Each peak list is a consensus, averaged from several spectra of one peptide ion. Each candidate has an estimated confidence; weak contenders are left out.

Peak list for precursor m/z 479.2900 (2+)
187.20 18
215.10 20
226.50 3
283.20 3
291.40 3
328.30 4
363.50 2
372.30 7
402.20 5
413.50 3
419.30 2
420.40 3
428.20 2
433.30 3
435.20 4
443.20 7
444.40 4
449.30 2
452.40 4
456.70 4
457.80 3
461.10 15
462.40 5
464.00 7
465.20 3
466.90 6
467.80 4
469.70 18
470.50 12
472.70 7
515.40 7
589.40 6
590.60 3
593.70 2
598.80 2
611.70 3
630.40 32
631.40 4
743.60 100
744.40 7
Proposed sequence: TLIDLNIR - 98%
Modified residues: none
Explained intensity: 58%
Species: Schizosaccharomyces pombe
Order not fixed by the main ion series: T1-L2, N6-R8
Assigned peaks: [(187.20, "a_2"), (215.10, "b_2"), (328.30, "b_3"), (402.20, "y_3"), (443.20, "b_4"), (515.40, "y_4"), (630.40, "y_5"), (631.40, "y_5 isotope"), (743.60, "y_6"), (744.40, "y_6 isotope")]

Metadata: Species: Schizosaccharomyces pombe. Note that fragmentation was by CID. The fragment scans are low resolution (about ±0.5 m/z).